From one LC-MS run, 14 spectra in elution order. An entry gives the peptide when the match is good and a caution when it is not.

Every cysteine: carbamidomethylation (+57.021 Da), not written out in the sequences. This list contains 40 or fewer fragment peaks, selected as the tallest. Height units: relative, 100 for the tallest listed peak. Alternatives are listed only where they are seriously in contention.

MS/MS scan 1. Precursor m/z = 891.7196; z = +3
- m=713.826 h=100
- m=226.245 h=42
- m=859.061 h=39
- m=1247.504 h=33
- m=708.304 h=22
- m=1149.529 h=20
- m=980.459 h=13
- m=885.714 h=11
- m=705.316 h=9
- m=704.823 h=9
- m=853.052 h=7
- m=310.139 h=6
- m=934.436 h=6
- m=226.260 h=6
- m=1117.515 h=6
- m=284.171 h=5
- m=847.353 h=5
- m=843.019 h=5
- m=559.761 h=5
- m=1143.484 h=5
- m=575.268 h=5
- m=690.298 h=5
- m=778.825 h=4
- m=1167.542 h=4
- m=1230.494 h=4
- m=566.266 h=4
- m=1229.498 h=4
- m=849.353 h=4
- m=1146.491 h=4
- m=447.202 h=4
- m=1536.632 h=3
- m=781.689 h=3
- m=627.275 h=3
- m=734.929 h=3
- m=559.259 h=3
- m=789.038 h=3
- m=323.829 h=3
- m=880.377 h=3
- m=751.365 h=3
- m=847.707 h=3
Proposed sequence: [Acetyl]-SSDRHT[Phospho]PTKDPPDHPSSSSNHHK - 0.35; [Acetyl]-S[Phospho]SDRHTPTKDPPDHPSSSSNHHK - 0.15; [Acetyl]-SS[Phospho]DRHTPTKDPPDHPSSSSNHHK - 0.05
Precursor neutral mass: 2672.137 Da
Fragment matches (top candidate): y2 = 284.171, y9 = 980.459, y10 = 1117.515, y10++ = 559.259, y13++ = 713.826, y17++ = 934.436, b10 = 1247.504, b13++ = 778.825, b14++ = 847.353, y13-H2O++ = 704.823, y13-NH3++ = 705.316, b6-H3PO4 = 708.304, b10-H3PO4 = 1149.529, b10-H2O = 1229.498, b10-NH3 = 1230.494, b10-H3PO4++ = 575.268, b21-H3PO4++ = 1146.491, precursor-H3PO4+++ = 859.061, precursor-H2O+++ = 885.714, internal DPP = 310.139, internal PPDH = 447.202

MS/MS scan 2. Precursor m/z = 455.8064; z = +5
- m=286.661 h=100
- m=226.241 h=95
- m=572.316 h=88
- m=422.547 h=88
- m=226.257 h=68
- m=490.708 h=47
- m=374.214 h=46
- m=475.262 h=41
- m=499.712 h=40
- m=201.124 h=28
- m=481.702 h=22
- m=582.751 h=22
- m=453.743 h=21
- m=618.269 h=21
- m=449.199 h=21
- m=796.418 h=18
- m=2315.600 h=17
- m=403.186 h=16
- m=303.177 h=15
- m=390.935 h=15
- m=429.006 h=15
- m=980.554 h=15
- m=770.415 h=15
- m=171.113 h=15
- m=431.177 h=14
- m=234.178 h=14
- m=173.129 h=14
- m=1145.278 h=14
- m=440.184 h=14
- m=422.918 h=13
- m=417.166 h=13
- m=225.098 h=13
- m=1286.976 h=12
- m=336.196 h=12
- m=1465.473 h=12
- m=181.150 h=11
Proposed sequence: HSHHHS[Phospho]SSTPSAATPTPTAGAR - 0.35; HSHHHSS[Phospho]STPSAATPTPTAGAR - 0.20; HSHHHSSS[Phospho]TPSAATPTPTAGAR - 0.20; HSHHHSSST[Phospho]PSAATPTPTAGAR - 0.05
Precursor neutral mass: 2273.996 Da
Fragment matches (top candidate): y3 = 303.177, y4 = 374.214, y5 = 475.262, y6 = 572.316, y6++ = 286.661, y8 = 770.415, b2 = 225.098, b5-H2O = 618.269, b8-H3PO4++ = 440.184, b9-H3PO4++ = 490.708, b11-H3PO4++ = 582.751

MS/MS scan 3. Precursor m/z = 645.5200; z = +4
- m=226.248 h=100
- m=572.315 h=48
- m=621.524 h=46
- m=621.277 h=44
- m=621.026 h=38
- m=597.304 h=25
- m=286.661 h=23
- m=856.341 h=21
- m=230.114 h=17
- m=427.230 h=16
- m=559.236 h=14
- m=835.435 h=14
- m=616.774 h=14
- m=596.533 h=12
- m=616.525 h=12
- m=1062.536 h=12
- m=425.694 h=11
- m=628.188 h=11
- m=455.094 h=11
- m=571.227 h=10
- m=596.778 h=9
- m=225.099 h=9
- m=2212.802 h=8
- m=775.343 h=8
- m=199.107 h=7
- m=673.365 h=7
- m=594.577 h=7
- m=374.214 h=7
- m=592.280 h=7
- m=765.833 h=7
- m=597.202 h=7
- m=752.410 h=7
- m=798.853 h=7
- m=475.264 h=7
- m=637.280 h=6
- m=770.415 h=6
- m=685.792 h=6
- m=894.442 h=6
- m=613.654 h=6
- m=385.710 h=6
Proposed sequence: HSHHHHSSST[Phospho]PSSAAT[Phospho]PTPTAGAR - 0.25; HSHHHHS[Phospho]SSTPSSAAT[Phospho]PTPTAGAR - 0.20; HSHHHHSS[Phospho]STPSSAAT[Phospho]PTPTAGAR - 0.15; HSHHHHSSS[Phospho]TPSSAAT[Phospho]PTPTAGAR - 0.15
Precursor neutral mass: 2578.051 Da
Fragment matches (top candidate): y4 = 374.214, y5 = 475.264, y6 = 572.315, y6++ = 286.661, y7 = 673.365, y8 = 770.415, y8++ = 385.710, b2 = 225.099, y8-H2O = 752.410, y9-H3PO4++ = 427.230, b10-H3PO4++ = 559.236, b15-H3PO4++ = 765.833, b16-H3PO4++ = 856.341, precursor-H3PO4++++ = 621.026, internal SAA = 230.114, precursor-H3PO4++++ 13C = 621.277, precursor-H3PO4++++ 13C2 = 621.524

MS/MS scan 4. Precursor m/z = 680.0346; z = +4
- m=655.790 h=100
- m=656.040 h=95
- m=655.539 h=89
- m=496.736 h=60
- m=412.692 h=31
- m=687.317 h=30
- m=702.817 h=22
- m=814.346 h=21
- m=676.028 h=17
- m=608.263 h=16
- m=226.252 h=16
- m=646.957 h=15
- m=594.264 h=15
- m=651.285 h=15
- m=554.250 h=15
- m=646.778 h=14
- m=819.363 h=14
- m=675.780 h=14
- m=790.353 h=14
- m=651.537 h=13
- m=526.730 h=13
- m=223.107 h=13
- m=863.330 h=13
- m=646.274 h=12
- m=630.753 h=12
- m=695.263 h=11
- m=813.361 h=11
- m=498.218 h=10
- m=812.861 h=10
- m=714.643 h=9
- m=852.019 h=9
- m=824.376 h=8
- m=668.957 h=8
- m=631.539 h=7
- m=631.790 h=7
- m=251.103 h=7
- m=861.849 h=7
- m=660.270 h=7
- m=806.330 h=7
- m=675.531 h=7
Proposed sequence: YSNLHHNEGYLS[Phospho]DDPAHGSGSSHR - 0.90
Explained intensity: 80%
Precursor neutral mass: 2716.109 Da
Fragment matches: y7 = 687.317, y8 = 824.376, y8++ = 412.692, y10++ = 496.736, y11++ = 554.250, y13++ = 695.263, y16++ = 861.849, y23+++ = 852.019, b2 = 251.103, b8++ = 498.218, b9++ = 526.730, b10++ = 608.263, b14++ = 863.330, y13-H3PO4++ = 646.274, y14-H3PO4++ = 702.817, y16-H3PO4++ = 812.861, b14-H3PO4++ = 814.346, a2 = 223.107, precursor-H3PO4++++ = 655.539, precursor-H2O++++ = 675.531, precursor-NH3++++ = 675.780, y13-H3PO4++ 13C = 646.778, precursor-H3PO4++++ 13C = 655.790, precursor-H3PO4++++ 13C2 = 656.040, precursor-NH3++++ 13C = 676.028, y16-H3PO4++ 13C = 813.361

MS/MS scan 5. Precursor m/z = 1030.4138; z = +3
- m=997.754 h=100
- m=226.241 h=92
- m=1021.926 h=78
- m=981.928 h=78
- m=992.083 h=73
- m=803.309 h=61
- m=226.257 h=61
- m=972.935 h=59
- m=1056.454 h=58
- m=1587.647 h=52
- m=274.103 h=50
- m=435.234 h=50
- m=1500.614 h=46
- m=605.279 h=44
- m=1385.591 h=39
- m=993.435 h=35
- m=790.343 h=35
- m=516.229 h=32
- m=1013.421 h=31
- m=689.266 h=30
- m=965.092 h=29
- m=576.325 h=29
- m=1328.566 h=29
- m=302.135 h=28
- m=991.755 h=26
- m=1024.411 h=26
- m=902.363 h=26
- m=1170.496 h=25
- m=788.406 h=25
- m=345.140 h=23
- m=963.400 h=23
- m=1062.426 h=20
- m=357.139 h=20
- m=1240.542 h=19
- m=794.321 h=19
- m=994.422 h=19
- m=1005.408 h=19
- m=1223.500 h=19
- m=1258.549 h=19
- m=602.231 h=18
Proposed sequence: SDAAANDVETSGEHNRPDTS[Phospho]S[Phospho]PDWSKR - 0.25; SDAAANDVETS[Phospho]GEHNRPDTSS[Phospho]PDWSKR - 0.10; SDAAANDVETSGEHNRPDT[Phospho]SS[Phospho]PDWSKR - 0.05; SDAAANDVET[Phospho]SGEHNRPDTSS[Phospho]PDWSKR - 0.05
Precursor neutral mass: 3088.220 Da
Fragment matches (top candidate): y4 = 576.325, y6 = 788.406, b3 = 274.103, b4 = 345.140, precursor-H3PO4+++ = 997.754, precursor-H2O+++ = 1024.411

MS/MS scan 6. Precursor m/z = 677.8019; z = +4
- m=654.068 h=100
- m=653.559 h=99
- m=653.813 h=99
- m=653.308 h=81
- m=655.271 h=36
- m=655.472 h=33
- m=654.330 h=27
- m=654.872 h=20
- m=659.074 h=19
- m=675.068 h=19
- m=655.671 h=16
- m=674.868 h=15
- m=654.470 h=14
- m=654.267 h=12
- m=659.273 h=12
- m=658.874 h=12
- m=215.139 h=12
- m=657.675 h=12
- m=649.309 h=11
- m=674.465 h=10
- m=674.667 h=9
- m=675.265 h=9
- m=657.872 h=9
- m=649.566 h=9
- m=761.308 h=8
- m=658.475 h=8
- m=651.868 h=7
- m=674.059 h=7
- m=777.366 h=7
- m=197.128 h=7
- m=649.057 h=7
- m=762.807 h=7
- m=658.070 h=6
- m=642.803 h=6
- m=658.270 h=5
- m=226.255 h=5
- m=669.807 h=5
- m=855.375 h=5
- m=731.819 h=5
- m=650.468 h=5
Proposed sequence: IRPS[Phospho]LSHEDGDHPSHVNSLECNK - 0.25; IRPSLS[Phospho]HEDGDHPSHVNSLECNK - 0.20; IRPSLSHEDGDHPSHVNS[Phospho]LECNK - 0.05
Precursor neutral mass: 2707.178 Da
Fragment matches (top candidate): y11++ = 642.803, precursor-H3PO4++++ = 653.308, precursor-H3PO4++++ 13C = 653.559, precursor-H3PO4++++ 13C2 = 653.813, precursor-H3PO4++++ 13C3 = 654.068

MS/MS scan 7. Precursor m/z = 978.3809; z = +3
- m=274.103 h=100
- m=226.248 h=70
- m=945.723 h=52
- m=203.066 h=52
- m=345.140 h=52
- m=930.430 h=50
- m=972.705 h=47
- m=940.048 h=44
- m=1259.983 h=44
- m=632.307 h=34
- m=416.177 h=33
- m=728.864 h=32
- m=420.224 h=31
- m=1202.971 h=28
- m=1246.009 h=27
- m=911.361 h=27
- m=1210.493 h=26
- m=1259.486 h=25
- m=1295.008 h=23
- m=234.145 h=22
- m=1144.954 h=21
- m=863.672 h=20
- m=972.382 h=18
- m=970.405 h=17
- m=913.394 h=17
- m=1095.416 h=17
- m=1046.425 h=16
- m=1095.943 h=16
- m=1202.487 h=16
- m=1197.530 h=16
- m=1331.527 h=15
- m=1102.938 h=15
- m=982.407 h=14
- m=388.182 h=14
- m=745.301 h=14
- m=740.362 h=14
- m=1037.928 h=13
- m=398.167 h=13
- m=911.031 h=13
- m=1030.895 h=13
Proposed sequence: SDAAANDVETSGEHNRPDTS[Phospho]S[Phospho]PDWSK - 0.40; SDAAANDVETSGEHNRPDT[Phospho]SS[Phospho]PDWSK - 0.10; SDAAANDVETS[Phospho]GEHNRPDTSS[Phospho]PDWSK - 0.10; SDAAANDVET[Phospho]SGEHNRPDTSS[Phospho]PDWSK - 0.05
Precursor neutral mass: 2932.121 Da
Fragment matches (top candidate): y2 = 234.145, y3 = 420.224, y5 = 632.307, y17++ = 1030.895, y18++ = 1095.416, y19++ = 1144.954, y21++ = 1259.486, y22++ = 1295.008, y24+++ = 911.031, b2 = 203.066, b3 = 274.103, b4 = 345.140, b5 = 416.177, y18-H3PO4++ = 1046.425, y21-H3PO4++ = 1210.493, y22-H3PO4++ = 1246.009, b5-H2O = 398.167, a5 = 388.182, precursor-H3PO4+++ = 945.723, precursor-H2O+++ = 972.382, precursor-NH3+++ = 972.705, y24+++ 13C = 911.361, y21++ 13C = 1259.983

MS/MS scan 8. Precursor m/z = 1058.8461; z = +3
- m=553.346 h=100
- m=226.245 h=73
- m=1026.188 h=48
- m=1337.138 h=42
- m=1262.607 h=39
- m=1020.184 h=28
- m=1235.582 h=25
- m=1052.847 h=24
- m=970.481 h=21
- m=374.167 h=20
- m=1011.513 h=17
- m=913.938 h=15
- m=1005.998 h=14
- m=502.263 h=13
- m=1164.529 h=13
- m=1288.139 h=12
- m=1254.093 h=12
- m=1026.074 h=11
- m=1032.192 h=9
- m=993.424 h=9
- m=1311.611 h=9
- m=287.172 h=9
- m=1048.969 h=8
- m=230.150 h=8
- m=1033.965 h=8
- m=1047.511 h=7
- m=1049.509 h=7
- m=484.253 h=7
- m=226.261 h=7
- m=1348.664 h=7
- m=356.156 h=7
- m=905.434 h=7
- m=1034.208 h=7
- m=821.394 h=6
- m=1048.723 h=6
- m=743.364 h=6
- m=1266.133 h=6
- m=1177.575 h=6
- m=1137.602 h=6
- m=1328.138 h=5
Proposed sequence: SQGTKPTGGSSAVAAGSSASHIASQQTS[Phospho]PPALR - 0.85
Explained intensity: 65%
Precursor neutral mass: 3173.516 Da
Fragment matches: y5 = 553.346, y7 = 821.394, y11 = 1235.582, y12 = 1348.664, y13++ = 743.364, y28++ = 1337.138, b4 = 374.167, b5 = 502.263, b21++ = 913.938, b22++ = 970.481, b23++ = 1005.998, b24++ = 1049.509, b26++ = 1177.575, y11-H3PO4 = 1137.602, y28-H3PO4++ = 1288.139, y28-H2O++ = 1328.138, b4-H2O = 356.156, b5-H2O = 484.253, b28-H3PO4++ = 1262.607, precursor-H3PO4+++ = 1026.188, precursor-H2O+++ = 1052.847, internal TK = 230.150, internal GTK = 287.172

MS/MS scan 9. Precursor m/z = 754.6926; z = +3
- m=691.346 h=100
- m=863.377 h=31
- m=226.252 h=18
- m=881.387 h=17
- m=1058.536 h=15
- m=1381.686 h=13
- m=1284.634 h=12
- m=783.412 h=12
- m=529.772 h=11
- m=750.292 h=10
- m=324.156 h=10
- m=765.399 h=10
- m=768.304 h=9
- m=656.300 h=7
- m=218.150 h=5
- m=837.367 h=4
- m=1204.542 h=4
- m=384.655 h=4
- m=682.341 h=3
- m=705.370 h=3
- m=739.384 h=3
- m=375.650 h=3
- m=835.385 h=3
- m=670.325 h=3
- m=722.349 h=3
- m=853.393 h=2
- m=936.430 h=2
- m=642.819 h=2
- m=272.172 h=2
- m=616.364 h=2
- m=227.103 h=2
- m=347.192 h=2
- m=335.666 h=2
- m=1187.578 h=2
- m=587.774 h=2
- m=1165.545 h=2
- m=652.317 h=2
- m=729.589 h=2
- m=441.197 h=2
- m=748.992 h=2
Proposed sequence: RTAS[Phospho]GNTLPPEPTEDVAVEAK - 0.65; RT[Phospho]ASGNTLPPEPTEDVAVEAK - 0.25
Precursor neutral mass: 2261.056 Da
Fragment matches (top candidate): y2 = 218.150, y3 = 347.192, y6 = 616.364, y10 = 1058.536, y10++ = 529.772, y11 = 1187.578, y12 = 1284.634, y12++ = 642.819, y13 = 1381.686, y13++ = 691.346, b7 = 768.304, b7++ = 384.655, b8 = 881.387, b8++ = 441.197, b11 = 1204.542, y13-H2O++ = 682.341, b7-H3PO4 = 670.325, b7-H2O = 750.292, b7-H3PO4++ = 335.666, b7-H2O++ = 375.650, b8-H3PO4 = 783.412, b8-H2O = 863.377, a8 = 853.393, internal PE = 227.103, internal PPE = 324.156

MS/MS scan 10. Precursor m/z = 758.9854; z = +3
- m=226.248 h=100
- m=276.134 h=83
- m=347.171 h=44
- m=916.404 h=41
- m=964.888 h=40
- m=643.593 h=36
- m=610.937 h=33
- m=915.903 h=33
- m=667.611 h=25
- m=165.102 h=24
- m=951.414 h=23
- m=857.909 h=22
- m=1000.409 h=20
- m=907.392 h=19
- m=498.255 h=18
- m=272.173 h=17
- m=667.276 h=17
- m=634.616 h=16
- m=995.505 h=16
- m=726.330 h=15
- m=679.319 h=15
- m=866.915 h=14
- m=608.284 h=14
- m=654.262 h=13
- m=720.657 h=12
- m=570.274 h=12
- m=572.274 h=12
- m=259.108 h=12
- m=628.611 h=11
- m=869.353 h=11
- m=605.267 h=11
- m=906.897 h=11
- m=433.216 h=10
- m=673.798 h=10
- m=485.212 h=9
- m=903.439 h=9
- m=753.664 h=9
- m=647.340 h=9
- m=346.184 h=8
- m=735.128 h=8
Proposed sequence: FQAPGGGS[Phospho]FPSS[Phospho]PSQIHSGGGR - 0.65; FQAPGGGS[Phospho]FPS[Phospho]SPSQIHSGGGR - 0.20
Precursor neutral mass: 2273.934 Da
Fragment matches (top candidate): y4 = 346.184, y5 = 433.216, y6 = 570.274, y10 = 995.505, y10++ = 498.255, y13++ = 673.798, y19++ = 964.888, y19+++ = 643.593, y20++ = 1000.409, y20+++ = 667.276, b2 = 276.134, b3 = 347.171, y19-H3PO4++ = 915.903, y20-H3PO4++ = 951.414, b2-NH3 = 259.108, precursor-H3PO4+++ = 726.330, y20+++ 13C = 667.611, y19-H3PO4++ 13C = 916.404

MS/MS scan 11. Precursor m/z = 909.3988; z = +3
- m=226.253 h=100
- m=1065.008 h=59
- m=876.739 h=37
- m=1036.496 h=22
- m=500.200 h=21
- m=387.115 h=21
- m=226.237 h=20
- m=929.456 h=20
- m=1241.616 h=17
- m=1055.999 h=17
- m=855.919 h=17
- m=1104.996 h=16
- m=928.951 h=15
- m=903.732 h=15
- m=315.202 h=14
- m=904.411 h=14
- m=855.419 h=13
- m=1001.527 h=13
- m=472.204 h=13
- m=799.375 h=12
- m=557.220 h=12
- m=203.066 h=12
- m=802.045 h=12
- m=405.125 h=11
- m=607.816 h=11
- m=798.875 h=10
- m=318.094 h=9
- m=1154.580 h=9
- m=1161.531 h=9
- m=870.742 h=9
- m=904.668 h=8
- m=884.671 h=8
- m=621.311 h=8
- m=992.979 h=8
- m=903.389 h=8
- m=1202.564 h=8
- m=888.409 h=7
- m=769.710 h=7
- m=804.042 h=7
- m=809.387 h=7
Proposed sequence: SDDSLGS[Phospho]QFLMSHPQASTGQQEPAK - 0.75; SDDS[Phospho]LGSQFLMSHPQASTGQQEPAK - 0.10
Precursor neutral mass: 2725.175 Da
Fragment matches (top candidate): y3 = 315.202, y12 = 1241.616, y12++ = 621.311, y15++ = 798.875, y16++ = 855.419, y17++ = 928.951, y18++ = 992.979, y20++ = 1104.996, y21++ = 1161.531, b2 = 203.066, b3 = 318.094, b4 = 405.125, y20-H3PO4++ = 1055.999, b4-H2O = 387.115, b5-H2O = 500.200, b6-H2O = 557.220, precursor-H3PO4+++ = 876.739, precursor-H2O+++ = 903.389, precursor-NH3+++ = 903.732, y15++ 13C = 799.375, y16++ 13C = 855.919, y17++ 13C = 929.456

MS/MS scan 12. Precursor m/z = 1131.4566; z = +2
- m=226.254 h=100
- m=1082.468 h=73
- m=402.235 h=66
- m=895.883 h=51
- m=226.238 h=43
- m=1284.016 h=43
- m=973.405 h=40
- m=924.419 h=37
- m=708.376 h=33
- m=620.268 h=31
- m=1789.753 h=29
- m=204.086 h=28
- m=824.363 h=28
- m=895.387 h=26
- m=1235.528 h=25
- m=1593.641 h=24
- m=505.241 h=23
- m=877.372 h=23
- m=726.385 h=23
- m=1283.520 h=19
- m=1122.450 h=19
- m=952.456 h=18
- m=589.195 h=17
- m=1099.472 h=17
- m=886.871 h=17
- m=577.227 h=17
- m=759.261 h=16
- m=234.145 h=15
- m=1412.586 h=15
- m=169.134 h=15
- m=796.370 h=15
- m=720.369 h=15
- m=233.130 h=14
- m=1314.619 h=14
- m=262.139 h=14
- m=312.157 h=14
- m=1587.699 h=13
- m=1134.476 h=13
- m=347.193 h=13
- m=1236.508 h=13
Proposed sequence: GSGDPYGSESFQYS[Phospho]GNFPASK - 0.90
Explained intensity: 32%
Precursor neutral mass: 2260.899 Da
Fragment matches: y2 = 234.145, y4 = 402.235, y7 = 720.369, y12 = 1412.586, y17++ = 973.405, b6 = 577.227, y9-H3PO4 = 952.456, y12-H3PO4 = 1314.619, y15-H3PO4 = 1587.699, y17-H3PO4++ = 924.419, precursor-H3PO4++ = 1082.468, precursor-H2O++ = 1122.450

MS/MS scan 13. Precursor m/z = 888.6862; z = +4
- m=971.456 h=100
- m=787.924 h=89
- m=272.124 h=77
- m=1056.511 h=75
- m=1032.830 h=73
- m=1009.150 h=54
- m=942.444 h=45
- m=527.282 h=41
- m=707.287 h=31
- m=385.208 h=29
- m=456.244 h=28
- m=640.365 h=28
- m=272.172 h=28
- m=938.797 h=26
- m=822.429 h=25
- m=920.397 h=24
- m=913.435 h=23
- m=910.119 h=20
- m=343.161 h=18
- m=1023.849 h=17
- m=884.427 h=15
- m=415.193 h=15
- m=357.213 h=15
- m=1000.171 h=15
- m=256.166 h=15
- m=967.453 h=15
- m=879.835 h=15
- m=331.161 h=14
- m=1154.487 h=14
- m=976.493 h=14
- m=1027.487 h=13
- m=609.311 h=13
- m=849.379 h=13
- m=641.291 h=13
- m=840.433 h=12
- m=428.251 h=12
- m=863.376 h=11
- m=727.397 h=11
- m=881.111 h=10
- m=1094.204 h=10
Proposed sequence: AEALAALSSAFNSSSSSTKS[Phospho]PPPPRPVGTSQASQR - 0.70
Precursor neutral mass: 3550.716 Da
Fragment matches: y15++ = 787.924, y26+++ = 913.435, y27+++ = 942.444, y28+++ = 971.456, y29+++ = 1009.150, y30+++ = 1032.830, y31+++ = 1056.511, y32+++ = 1094.204, b3 = 272.124, b4 = 385.208, b5 = 456.244, b6 = 527.282, b7 = 640.365, b8 = 727.397, y16-H3PO4++ = 822.429, a4 = 357.213, a5 = 428.251, precursor-NH3++++ = 884.427, internal ALA = 256.166, internal QASQ = 415.193

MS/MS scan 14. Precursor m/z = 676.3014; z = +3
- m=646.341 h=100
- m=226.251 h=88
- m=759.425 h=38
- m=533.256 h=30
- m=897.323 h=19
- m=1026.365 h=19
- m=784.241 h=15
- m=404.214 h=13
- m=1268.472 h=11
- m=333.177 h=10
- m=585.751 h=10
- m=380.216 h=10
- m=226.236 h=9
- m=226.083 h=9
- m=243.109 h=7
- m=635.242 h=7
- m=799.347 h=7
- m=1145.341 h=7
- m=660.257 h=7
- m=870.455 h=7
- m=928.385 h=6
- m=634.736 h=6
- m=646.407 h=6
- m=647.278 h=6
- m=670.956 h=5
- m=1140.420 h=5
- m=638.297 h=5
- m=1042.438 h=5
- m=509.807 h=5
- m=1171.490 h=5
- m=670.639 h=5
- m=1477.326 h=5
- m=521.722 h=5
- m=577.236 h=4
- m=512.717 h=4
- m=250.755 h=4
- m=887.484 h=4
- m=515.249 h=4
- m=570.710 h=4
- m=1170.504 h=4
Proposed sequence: [Acetyl]-S[Phospho]DSDKELENQIIEAGEK - 0.65; [Acetyl]-SDS[Phospho]DKELENQIIEAGEK - 0.35
Precursor neutral mass: 2025.882 Da
Fragment matches (top candidate): y3 = 333.177, y4 = 404.214, y5 = 533.256, y6 = 646.341, y7 = 759.425, y7++ = 380.216, y8 = 887.484, b6 = 784.241, b7 = 897.323, b8 = 1026.365, b9 = 1140.420, b9++ = 570.710, b10 = 1268.472, b10++ = 634.736, y5-H2O = 515.249, y8-NH3 = 870.455, b7-H3PO4 = 799.347, b8-H3PO4 = 928.385, b9-H3PO4 = 1042.438, b9-H3PO4++ = 521.722, b10-H3PO4++ = 585.751, internal NQ = 243.109, b10++ 13C = 635.242

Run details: This one is from Arabidopsis thaliana. Phosphopeptides enriched by HAMMOC (hydroxy acid-modified metal oxide chromatography); label-free quantification by data-dependent acquisition on a Q Exactive. The protease here was trypsin. For these measurements the instrument was Q Exactive and fragmentation was done by HCD.